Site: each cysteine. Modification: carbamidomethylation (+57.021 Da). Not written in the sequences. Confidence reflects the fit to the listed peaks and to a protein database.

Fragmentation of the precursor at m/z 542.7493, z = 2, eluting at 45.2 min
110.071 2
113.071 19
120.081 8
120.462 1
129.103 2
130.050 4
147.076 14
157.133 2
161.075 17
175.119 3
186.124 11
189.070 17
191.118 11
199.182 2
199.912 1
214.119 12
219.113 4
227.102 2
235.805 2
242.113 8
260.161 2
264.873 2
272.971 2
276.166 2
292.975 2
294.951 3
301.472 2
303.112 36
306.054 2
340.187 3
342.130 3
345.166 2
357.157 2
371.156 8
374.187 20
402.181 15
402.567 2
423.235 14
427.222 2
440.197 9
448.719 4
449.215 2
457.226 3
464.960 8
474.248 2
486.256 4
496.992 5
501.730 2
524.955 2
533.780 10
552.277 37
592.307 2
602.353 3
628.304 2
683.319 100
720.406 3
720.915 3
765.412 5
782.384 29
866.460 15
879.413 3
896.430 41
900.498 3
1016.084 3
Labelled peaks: F immonium at 120.081, a2 at 161.075, y1 at 175.119, internal NV-28 at 186.124, b2 at 189.070, internal NV at 214.119, y2 at 276.166, b3 at 303.112, a4 at 374.187, b4 at 402.181, y3 at 423.235, y7^2 at 448.719, y4 at 552.277, y5 at 683.319, y6 at 782.384, y7 at 896.430
What it could be:
- GMNVMEFTR (prob. 99%)
Molecular formula: C45H73N13O14S2 | Calculated mass: 1083.4841 Da | Error: -0.1 ppm | Explained intensity: 64% | Cleavages seen: 7 of 8 | From protein: Myosin-10 (MYH10, P35580) | Protein positions: 386-394 | Protein's organism: Homo sapiens | Observed mass: 1083.484 Da | Order taken from the database: G1-M2

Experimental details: The sample under study is from Homo sapiens. Fragmentation type: HCD.